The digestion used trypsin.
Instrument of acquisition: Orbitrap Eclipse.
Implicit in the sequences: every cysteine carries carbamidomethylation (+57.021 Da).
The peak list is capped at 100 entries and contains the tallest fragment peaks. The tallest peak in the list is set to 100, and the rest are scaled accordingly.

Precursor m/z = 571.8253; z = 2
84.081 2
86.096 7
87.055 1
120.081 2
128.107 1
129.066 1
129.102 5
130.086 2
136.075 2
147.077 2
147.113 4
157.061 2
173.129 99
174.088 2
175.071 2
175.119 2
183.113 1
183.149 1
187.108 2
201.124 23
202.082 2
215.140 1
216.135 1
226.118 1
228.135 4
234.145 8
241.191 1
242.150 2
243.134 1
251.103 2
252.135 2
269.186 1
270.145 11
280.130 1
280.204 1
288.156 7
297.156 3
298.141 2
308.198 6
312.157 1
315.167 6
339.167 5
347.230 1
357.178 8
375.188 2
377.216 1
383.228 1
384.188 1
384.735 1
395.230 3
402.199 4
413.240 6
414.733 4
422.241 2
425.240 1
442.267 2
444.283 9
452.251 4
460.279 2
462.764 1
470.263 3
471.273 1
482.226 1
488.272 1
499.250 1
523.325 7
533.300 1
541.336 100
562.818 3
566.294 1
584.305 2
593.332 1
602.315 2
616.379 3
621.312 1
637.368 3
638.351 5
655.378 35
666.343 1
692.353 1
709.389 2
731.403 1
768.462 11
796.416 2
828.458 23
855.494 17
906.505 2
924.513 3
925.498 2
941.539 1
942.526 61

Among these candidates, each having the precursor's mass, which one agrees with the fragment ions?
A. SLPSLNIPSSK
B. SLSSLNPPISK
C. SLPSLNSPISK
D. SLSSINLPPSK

B, namely SLSSLNPPISK. Number of matched b and y ions: 4 for A, 16 for B, 7 for C and 13 for D.

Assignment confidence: 0.99
Matched peaks: 84.081 imm K-NH3, 86.096 imm L/I, 87.055 imm N, 129.102 y1-H2O, 130.086 y1-NH3, 147.077 int(SS-CO), 147.113 y1, 157.061 int(SS-H2O), 173.129 a2, 175.071 int(SS), 183.113 b2-H2O, 201.124 b2, 216.135 y2-H2O, 228.135 int(LN), 234.145 y2, 270.145 b3-H2O, 288.156 b3, 297.156 int(SLN-H2O), 308.198 int(PPI), 315.167 int(SLN), 347.230 y3, 357.178 b4-H2O, 375.188 b4, 384.735 y7++, 395.230 int(PPIS), 402.199 int(SSLN), 422.241 int(LNPP), 444.283 y4, 460.279 a5, 462.764 y9-H2O++, 470.263 b5-H2O, 488.272 b5, 523.325 y5-H2O, 541.336 y5, 562.818 precursor-H2O++, 584.305 b6-H2O, 602.315 b6, 637.368 y6-H2O, 638.351 y6-NH3, 655.378 y6, 768.462 y7, 796.416 b8, 855.494 y8, 924.513 y9-H2O, 925.498 y9-NH3, 942.526 y9